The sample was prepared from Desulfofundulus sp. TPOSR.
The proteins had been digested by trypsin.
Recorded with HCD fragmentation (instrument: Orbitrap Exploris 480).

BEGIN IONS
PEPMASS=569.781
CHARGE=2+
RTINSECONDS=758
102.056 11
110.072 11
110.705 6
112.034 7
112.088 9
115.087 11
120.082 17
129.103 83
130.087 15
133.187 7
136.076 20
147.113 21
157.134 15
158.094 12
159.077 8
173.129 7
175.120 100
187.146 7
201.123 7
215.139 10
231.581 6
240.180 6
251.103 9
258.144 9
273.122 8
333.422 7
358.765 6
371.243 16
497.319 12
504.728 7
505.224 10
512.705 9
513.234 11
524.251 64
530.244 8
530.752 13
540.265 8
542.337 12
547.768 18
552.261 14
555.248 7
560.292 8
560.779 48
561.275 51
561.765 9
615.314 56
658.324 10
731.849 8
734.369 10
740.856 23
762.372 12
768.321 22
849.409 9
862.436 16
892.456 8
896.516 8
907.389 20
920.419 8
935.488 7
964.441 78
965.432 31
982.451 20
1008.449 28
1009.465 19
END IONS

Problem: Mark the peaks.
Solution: 102.056 is immonium E; 112.088 is immonium R-NH3; 120.082 is immonium F; 158.094 is y1-NH3; 175.120 is y1; 187.146 is a2; 215.139 is b2; 273.122 is y2-NH3; 371.243 is b3; 504.728 is y8-NH3²⁺; 513.234 is y8²⁺; 524.251 is y4; 560.779 is precursor-H2O²⁺; 561.275 is precursor-NH3²⁺; 615.314 is b5; 762.372 is b6; 768.321 is y6; 849.409 is b7; 907.389 is y7-NH3; 964.441 is b8; 1008.449 is y8-NH3

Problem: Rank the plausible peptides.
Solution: LTREDFSDR
Estimated confidence: 0.99

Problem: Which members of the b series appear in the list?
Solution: b2, b3, b5, b6, b7 and b8.